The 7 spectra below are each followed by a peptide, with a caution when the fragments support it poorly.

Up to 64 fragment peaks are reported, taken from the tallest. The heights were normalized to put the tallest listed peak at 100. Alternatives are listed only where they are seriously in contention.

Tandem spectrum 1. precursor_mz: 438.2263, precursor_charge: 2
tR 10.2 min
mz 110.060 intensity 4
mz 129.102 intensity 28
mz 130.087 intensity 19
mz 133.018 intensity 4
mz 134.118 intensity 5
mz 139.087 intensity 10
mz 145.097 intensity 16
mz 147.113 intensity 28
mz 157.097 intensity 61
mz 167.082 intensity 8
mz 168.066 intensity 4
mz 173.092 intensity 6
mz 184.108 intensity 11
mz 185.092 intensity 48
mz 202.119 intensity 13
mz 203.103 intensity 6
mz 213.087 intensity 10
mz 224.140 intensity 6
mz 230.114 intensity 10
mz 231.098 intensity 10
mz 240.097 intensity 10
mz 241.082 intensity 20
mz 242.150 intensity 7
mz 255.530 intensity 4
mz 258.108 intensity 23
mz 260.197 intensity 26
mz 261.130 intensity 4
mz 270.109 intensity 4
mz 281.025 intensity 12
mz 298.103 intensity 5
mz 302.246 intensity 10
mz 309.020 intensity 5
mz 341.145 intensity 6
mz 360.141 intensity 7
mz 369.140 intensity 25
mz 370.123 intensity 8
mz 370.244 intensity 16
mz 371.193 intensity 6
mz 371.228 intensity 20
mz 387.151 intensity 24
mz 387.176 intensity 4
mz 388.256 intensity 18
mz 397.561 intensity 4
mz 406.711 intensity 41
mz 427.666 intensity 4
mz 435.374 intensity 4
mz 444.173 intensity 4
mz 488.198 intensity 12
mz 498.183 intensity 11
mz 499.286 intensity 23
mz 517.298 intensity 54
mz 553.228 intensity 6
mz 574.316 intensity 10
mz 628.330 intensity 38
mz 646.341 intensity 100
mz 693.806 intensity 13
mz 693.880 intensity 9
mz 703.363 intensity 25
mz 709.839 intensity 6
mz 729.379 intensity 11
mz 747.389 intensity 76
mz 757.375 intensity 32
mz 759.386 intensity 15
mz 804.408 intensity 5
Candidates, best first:
#1 [Carbamidomethyl]-ATEEQLK (moderate)
Identified fragments: 147.11 y(1) | 260.20 y(2) | 388.26 y(3) | 517.30 y(4) | 646.34 y(5) | 747.39 y(6) | 230.11 b(2) | 488.20 b(4) | 129.10 y(1)-H2O | 130.09 y(1)-NH3 | 370.24 y(3)-H2O | 371.23 y(3)-NH3 | 499.29 y(4)-H2O | 628.33 y(5)-H2O | 729.38 y(6)-H2O | 341.15 b(3)-H2O | 202.12 a(2) | 203.10 internal-TE-CO | 213.09 internal-TE-H2O | 231.10 internal-TE | 240.10 internal-EQ-H2O | 242.15 internal-QL | 258.11 internal-EQ | 360.14 internal-TEE | 369.14 internal-EEQ-H2O | 371.19 internal-EQL | 387.15 internal-EEQ

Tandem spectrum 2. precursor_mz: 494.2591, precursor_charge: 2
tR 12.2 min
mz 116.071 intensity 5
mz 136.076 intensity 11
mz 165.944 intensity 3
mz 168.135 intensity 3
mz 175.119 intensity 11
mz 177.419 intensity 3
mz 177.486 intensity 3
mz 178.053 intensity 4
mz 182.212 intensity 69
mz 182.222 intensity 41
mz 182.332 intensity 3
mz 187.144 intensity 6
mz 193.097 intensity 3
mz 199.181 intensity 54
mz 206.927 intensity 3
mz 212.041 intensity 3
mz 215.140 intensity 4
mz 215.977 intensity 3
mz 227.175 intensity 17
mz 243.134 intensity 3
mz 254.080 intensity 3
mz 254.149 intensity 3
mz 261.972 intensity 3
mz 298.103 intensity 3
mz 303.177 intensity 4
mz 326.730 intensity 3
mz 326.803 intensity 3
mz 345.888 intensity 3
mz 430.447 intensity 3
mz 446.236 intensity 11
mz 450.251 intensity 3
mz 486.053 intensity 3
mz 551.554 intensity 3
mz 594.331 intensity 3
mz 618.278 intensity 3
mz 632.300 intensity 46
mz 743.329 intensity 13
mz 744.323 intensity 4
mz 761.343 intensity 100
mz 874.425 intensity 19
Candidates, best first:
#1 LLEGEE[Methyl]QR (strong)
Identified fragments: 175.12 y(1) | 303.18 y(2) | 446.24 y(3) | 632.30 y(5) | 761.34 y(6) | 874.43 y(7) | 227.18 b(2) | 743.33 y(6)-H2O | 744.32 y(6)-NH3 | 199.18 a(2) | 215.14 internal-LE-CO | 243.13 internal-LE

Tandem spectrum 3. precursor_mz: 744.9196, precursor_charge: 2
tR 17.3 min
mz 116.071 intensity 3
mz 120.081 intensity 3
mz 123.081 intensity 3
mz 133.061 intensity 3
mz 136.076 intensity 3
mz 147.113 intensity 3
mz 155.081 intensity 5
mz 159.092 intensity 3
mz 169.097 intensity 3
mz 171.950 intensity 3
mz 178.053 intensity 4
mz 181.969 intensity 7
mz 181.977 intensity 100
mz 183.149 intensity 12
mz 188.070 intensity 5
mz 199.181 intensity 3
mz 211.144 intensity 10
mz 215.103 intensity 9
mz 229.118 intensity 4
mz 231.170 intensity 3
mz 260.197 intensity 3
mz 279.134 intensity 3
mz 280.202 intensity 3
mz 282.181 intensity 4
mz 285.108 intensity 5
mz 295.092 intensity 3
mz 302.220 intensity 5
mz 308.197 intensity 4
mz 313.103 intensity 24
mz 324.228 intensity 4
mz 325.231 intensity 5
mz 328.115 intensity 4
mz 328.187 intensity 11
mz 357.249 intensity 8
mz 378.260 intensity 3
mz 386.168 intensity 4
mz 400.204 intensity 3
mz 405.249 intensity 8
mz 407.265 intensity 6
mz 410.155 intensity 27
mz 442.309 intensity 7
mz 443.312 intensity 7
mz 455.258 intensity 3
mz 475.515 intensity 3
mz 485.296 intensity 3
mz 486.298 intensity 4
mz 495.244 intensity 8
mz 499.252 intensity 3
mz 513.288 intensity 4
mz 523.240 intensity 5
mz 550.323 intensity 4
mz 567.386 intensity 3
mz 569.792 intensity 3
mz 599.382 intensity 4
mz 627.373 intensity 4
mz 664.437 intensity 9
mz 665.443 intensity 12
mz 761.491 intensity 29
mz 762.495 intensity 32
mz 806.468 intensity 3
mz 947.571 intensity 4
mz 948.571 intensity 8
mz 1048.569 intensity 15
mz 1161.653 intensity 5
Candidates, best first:
#1 VDLLNQE[Methyl]IE[Methyl]FLK (weak)
Identified fragments: 147.11 y(1) | 260.20 y(2) | 407.27 y(3) | 550.32 y(4) | 806.47 y(6) | 1048.57 y(8) | 1161.65 y(9) | 215.10 b(2) | 328.19 b(3) | 120.08 imm(F)

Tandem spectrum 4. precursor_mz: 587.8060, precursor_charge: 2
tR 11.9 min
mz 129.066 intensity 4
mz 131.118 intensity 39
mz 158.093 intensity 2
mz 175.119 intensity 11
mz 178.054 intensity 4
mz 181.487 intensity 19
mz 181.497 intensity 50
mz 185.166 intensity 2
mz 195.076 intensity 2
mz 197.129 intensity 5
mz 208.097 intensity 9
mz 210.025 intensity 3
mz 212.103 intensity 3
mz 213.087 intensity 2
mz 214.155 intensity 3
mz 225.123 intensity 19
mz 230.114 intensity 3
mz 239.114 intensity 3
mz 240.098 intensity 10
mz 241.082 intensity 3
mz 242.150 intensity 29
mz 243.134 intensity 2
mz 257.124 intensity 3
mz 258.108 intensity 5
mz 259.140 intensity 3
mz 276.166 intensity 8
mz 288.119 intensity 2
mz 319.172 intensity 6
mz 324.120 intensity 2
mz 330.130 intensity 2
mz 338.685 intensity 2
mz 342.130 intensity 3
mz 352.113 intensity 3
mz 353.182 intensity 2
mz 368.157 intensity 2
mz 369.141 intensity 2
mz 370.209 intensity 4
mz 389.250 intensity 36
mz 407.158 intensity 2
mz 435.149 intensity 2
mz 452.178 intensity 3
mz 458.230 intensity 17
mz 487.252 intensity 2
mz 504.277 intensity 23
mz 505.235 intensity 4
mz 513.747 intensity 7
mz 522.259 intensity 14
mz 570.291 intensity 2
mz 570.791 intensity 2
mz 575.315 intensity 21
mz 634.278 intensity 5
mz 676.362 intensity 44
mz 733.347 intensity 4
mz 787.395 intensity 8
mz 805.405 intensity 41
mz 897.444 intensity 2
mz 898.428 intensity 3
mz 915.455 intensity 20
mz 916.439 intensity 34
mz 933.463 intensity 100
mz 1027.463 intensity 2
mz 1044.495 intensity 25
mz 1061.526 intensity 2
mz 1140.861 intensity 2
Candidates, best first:
#1 LQSEVSE[Methyl]VNR (weak)
#2 LQSE[Methyl]VSEVNR (very weak)
#3 QIESNVELSR (very weak)
Identified fragments, taking the likeliest candidate: 175.12 y(1) | 933.46 y(8) | 1061.53 y(9) | 242.15 b(2) | 458.23 b(4) | 787.40 b(7) | 158.09 y(1)-NH3 | 915.46 y(8)-H2O | 916.44 y(8)-NH3 | 1044.50 y(9)-NH3 | 522.26 y(9)-H2O++ | 225.12 b(2)-NH3 | 214.16 a(2) | 243.13 internal-E[Methyl]V

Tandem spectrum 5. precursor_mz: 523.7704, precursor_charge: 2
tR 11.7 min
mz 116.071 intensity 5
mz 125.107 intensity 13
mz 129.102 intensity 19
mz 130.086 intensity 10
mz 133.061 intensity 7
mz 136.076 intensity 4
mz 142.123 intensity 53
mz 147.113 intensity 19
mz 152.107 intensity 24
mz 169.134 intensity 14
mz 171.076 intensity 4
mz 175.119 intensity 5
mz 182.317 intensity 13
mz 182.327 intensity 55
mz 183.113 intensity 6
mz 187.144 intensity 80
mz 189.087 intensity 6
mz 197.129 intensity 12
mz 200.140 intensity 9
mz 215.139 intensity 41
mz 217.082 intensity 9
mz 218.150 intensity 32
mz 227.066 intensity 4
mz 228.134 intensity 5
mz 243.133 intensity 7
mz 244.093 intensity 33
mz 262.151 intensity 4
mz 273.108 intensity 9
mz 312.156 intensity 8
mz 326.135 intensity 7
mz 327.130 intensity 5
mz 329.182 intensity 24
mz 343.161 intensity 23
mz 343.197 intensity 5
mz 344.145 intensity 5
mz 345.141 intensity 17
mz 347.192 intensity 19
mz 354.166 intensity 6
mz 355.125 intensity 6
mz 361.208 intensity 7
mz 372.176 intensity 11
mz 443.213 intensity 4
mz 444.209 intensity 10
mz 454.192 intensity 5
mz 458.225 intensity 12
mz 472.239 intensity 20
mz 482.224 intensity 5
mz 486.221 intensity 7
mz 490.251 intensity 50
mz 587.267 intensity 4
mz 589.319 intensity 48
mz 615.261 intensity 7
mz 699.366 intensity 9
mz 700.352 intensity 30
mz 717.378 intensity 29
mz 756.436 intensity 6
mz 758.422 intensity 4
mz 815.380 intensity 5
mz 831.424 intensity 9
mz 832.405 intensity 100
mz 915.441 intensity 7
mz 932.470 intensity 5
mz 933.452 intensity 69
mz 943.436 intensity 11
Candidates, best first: not identified

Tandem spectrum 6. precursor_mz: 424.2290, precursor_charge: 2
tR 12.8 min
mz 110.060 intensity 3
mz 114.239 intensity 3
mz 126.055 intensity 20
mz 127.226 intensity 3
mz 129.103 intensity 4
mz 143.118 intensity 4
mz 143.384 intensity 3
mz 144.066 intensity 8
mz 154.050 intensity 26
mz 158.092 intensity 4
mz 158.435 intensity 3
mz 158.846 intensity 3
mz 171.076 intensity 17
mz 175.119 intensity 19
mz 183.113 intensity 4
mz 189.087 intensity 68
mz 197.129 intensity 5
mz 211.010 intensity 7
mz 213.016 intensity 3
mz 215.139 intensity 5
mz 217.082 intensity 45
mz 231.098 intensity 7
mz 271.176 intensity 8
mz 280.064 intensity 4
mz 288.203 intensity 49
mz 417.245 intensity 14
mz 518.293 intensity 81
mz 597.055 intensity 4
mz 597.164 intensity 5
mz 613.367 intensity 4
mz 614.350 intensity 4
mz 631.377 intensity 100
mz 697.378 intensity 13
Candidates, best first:
#1 SEITELR (very strong)
Identified fragments: 175.12 y(1) | 288.20 y(2) | 417.25 y(3) | 518.29 y(4) | 631.38 y(5) | 217.08 b(2) | 158.09 y(1)-NH3 | 271.18 y(2)-NH3 | 613.37 y(5)-H2O | 614.35 y(5)-NH3 | 189.09 a(2) | 197.13 internal-IT-H2O | 215.14 internal-IT | 231.10 internal-TE

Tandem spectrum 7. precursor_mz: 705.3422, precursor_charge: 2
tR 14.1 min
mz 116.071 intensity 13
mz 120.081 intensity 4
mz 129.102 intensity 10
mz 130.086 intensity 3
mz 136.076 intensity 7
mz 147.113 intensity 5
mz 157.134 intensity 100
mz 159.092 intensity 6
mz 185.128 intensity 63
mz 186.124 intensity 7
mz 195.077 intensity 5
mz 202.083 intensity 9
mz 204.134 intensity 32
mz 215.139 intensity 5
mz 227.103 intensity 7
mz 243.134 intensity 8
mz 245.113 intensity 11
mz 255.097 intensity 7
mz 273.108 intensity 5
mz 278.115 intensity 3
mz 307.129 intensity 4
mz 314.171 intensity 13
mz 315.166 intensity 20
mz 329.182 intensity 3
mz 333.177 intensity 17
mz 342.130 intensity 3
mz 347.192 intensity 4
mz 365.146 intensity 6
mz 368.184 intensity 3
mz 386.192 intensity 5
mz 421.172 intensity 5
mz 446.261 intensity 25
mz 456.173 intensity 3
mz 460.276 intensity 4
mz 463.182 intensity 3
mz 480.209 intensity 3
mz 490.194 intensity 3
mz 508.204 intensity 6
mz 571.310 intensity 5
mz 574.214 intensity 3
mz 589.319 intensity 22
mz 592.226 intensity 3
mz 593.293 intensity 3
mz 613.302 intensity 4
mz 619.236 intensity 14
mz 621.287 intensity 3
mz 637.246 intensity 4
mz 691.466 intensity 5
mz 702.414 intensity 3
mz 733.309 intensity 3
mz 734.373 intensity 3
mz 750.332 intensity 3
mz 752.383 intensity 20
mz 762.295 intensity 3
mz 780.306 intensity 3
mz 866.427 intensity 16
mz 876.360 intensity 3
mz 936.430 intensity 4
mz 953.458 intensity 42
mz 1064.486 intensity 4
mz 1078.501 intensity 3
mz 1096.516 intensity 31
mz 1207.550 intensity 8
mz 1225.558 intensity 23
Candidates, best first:
#1 ALEE[Methyl]SNYE[Methyl]LEGK (weak)
#2 ALEE[Methyl]SNYELE[Methyl]GK (very weak)
Same sequence; the site is what is uncertain.
Identified fragments, taking the likeliest candidate: 147.11 y(1) | 204.13 y(2) | 333.18 y(3) | 446.26 y(4) | 589.32 y(5) | 752.38 y(6) | 866.43 y(7) | 953.46 y(8) | 1096.52 y(9) | 1225.56 y(10) | 185.13 b(2) | 314.17 b(3) | 129.10 y(1)-H2O | 130.09 y(1)-NH3 | 186.12 y(2)-H2O | 315.17 y(3)-H2O | 571.31 y(5)-H2O | 734.37 y(6)-H2O | 368.18 y(6)-NH3++ | 936.43 y(8)-NH3 | 1078.50 y(9)-H2O | 1207.55 y(10)-H2O | 157.13 a(2) | 202.08 internal-SN | 215.14 internal-LE-CO | 243.13 internal-LE | 245.11 internal-EE[Methyl]-CO | 255.10 internal-EE[Methyl]-H2O | 273.11 internal-EE[Methyl] | 278.12 internal-NY | 307.13 internal-YE[Methyl] | 365.15 internal-SNY | 386.19 internal-LEE[Methyl] | 421.17 internal-NYE[Methyl] | 508.20 internal-E[Methyl]SNY | 136.08 imm(Y)

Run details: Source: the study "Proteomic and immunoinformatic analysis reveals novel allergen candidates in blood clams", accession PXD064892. Cleavage enzyme: trypsin. Data were collected on Orbitrap Exploris 240.